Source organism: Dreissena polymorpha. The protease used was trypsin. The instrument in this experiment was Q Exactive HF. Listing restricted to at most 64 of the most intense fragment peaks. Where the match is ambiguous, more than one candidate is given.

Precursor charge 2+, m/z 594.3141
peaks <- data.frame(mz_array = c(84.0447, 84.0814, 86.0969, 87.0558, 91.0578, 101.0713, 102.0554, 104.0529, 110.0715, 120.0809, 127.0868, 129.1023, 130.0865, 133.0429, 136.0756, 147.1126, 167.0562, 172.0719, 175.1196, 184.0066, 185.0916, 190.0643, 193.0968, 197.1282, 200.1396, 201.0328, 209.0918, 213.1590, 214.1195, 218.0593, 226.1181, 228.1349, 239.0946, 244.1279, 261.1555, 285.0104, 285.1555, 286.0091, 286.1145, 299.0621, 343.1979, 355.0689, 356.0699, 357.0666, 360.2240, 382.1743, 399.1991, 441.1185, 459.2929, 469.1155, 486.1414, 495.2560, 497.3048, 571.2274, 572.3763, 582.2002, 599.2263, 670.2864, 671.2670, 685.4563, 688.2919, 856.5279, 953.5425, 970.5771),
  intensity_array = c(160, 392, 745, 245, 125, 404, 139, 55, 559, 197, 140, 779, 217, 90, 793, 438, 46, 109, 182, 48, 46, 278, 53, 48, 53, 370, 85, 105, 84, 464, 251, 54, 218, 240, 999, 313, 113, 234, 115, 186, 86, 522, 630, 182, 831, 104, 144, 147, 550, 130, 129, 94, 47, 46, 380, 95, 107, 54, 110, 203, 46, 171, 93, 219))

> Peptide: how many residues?
The peptide is 11 residues long.

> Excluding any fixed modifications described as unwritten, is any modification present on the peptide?
Yes. Mods: carbamidomethylation on C2.

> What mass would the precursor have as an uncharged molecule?
With 1.00728 as the proton mass, (m/z − 1.00728) × 2 = 1186.614 Da.

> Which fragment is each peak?
mz,ion
147.1126,y1 +K
261.1555,y2 +N
360.2240,y3 +V
459.2929,y4 +V
572.3763,y5 +L
685.4563,y6 +I
856.5279,y8 +GN
218.0593,b2 +GC[Carbamidomethyl]
129.1023,y1-H2O
130.0865,y1-NH3
244.1279,y2-NH3
343.1979,y3-NH3
953.5425,y9-NH3
486.1414,b5-NH3
599.2263,b6-NH3
190.0643,a2
172.0719,NG internal
200.1396,NI-CO internal
213.1590,LV internal
214.1195,VN internal
228.1349,NI internal
285.1555,GNI internal
286.1145,NGN internal
399.1991,NGNI internal
84.0814,immonium K-NH3
86.0969,immonium L/I
87.0558,immonium N
133.0429,immonium C(cam)

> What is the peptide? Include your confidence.
#1 GC[Carbamidomethyl]NGNILVVNK, firm, 99%

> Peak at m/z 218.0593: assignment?
The m/z 218.0593 peak is b2, meaning the first 2 residues (GC), charge 1+.

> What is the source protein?
FAS1 domain-containing protein (DPMN_084567, A0A9D3YET0), residues 620 to 630 (shared; other genes: 2).

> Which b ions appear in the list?
b2.